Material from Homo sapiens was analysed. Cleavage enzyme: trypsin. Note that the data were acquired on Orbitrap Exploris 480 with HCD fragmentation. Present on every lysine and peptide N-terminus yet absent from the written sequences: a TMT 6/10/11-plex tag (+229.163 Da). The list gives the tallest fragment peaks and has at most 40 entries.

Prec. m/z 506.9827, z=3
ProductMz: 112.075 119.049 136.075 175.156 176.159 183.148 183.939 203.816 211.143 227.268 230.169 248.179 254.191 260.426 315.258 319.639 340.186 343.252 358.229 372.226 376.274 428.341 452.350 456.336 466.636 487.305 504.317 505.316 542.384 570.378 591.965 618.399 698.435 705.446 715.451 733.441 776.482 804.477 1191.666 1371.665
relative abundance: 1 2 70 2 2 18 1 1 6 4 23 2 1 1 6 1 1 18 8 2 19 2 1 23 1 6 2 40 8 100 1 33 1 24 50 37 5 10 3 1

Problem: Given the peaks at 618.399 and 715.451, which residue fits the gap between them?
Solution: Gap 97.052: proline (P), residue mass 97.053.

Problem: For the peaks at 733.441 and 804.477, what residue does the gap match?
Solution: The two peaks differ by 71.036; this matches alanine (A), residue mass 71.037.

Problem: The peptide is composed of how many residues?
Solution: Residue count: 9.

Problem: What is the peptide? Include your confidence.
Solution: LLNYAPLEK [99%]

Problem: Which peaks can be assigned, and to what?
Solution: Imm-Y (136.075); internal PL-CO (183.148); internal PL (211.143); intact tag (230.169); a(1) (315.258); internal PLE (340.186); b(1) (343.252); y(4)++ (358.229); y(1) (376.274); a(2) (428.341); b(2) (456.336); y(2)-H2O (487.305); y(2) (505.316); a(3) (542.384); b(3) (570.378); y(3) (618.399); a(4) (705.446); y(4) (715.451); b(4) (733.441); a(5) (776.482); b(5) (804.477)

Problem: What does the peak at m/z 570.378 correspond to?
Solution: The m/z 570.378 peak is b(3), meaning the first 3 residues (LLN), charge 1+.

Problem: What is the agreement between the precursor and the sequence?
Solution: The error is +2.6 ppm, given a calculated m/z of 506.9814.

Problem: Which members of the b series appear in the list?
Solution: b1, b2, b3, b4 and b5.

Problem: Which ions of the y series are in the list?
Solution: y1, y2, y3 and y4.